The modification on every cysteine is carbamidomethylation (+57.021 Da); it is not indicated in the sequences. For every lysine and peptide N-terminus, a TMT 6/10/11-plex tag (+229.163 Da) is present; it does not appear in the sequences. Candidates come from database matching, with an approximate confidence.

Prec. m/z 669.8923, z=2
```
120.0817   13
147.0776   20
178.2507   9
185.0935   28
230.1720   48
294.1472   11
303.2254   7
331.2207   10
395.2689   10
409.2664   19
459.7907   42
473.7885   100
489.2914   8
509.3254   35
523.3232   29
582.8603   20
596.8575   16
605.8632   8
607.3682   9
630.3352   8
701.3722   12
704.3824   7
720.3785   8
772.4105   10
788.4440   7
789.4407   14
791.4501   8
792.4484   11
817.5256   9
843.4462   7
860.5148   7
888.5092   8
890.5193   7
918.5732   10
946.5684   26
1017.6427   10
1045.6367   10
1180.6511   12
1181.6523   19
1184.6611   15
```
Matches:
- TKEEVFQ, 95%
Calculated monoisotopic mass: 1337.7597 Da
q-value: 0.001
Precursor neutral mass: 1337.770 Da
Order not shown by the fragments: K2-E3
Peak labels: 120.0817 [imm. F] | 147.0776 [y1] | 230.1720 [cleaved tag] | 294.1472 [y2] | 303.2254 [a1] | 331.2207 [b1] | 473.7885 [b4++] | 523.3232 [b5++] | 596.8575 [b6++] | 817.5256 [b3] | 918.5732 [a4] | 946.5684 [b4] | 1017.6427 [a5] | 1045.6367 [b5]

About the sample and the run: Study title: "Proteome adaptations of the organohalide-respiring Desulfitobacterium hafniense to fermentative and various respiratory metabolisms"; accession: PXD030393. The sample material stems from Desulfitobacterium hafniense DCB-2. The sample: strain: DCB-2; material: cells; extract: OFF-Gel peptide fraction; fraction: 02. Protease for the digest: trypsin. The fragmentation method was HCD, and the measurements were made on Orbitrap Fusion Lumos.